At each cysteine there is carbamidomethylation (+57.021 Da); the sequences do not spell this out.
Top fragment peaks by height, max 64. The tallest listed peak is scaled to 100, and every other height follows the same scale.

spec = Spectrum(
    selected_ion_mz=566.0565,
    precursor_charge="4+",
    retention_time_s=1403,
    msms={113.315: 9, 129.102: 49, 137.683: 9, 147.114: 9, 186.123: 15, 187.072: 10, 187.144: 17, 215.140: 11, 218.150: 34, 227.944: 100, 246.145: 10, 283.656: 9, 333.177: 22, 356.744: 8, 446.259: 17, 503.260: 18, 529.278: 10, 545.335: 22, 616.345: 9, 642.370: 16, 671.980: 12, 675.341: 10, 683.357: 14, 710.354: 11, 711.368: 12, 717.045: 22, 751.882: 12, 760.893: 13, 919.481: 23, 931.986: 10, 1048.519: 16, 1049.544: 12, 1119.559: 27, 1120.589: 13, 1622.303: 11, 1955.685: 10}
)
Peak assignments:
129.102  y1-H2O
218.150  y2
1119.559  y11
919.481  y9
333.177  y3
545.335  y5
446.259  y4
187.144  a2
1048.519  y10
760.893  y15++
751.882  y15-H2O++
1049.544  b21-NH3++
215.140  b2
147.114  y1
First choice: ITGKNQVTATKAEGSTQ[+0.9840]VIDAK - probable
Mods: deamidation on Q17
Formula: C95H165N27O36
Precursor mass error: +2.6 ppm
Matched intensity: 45%
Backbone bonds with an ion: 10 of 21
Protein match: Dihydrolipoyl dehydrogenase (DLD, G5C2C6)
Residues the ladder does not order: I1-T2, G3-V7, T8-K11, G14-Q17

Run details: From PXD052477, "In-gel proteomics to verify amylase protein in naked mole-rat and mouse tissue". Organisms in this study: Mus musculus and Heterocephalus glaber. Digestion protease: trypsin. Instrument: Orbitrap Exploris 480; fragmentation: HCD.